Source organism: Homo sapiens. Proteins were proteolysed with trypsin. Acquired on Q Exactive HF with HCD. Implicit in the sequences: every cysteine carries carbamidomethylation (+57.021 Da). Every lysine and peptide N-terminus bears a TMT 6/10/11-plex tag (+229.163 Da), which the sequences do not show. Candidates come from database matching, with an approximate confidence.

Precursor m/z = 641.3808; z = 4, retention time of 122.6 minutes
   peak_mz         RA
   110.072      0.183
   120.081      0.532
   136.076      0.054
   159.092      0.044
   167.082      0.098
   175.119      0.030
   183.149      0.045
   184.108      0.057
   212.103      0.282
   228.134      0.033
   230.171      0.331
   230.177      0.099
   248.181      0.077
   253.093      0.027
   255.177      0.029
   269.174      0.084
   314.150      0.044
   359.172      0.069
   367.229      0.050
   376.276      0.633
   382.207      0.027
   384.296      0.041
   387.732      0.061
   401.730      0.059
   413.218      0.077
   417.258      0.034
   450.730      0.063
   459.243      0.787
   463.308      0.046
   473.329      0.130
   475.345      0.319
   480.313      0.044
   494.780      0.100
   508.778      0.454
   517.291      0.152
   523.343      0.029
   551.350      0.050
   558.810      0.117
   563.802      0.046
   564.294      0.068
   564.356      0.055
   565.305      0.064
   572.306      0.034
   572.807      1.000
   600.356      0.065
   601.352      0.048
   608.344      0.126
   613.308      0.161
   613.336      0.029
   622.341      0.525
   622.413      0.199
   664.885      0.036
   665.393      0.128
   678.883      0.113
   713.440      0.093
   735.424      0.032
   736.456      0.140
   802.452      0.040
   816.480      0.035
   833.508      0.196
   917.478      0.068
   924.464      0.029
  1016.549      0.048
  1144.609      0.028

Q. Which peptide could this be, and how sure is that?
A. HLANHDVQVILFLPNFVK (99%)

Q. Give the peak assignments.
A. 110.072 [imm H] | 120.081 [imm F] | 184.108 [int. PN-CO] | 212.103 [int. PN] | 228.134 [int. VQ] | 230.171 [tag ion] | 253.093 [int. HD] | 359.172 [int. PNF] | 367.229 [b1+] | 376.276 [y1+] | 382.207 [b8+++] | 401.730 [b5++] | 417.258 [y5++] | 450.730 [b6-NH3++] | 459.243 [b6++] | 475.345 [y2+] | 480.313 [b2+] | 508.778 [b7++] | 551.350 [b3+] | 563.802 [b8-H2O++] | 564.294 [b8-NH3++] | 572.807 [b8++] | 613.336 [b9-H2O++] | 622.341 [b9++] | 622.413 [y3+] | 665.393 [b4+] | 678.883 [b10++] | 735.424 [b11++] | 736.456 [y4+] | 802.452 [b5+] | 816.480 [y5-NH3+] | 833.508 [y5+] | 917.478 [b6+] | 1016.549 [b7+] | 1144.609 [b8+]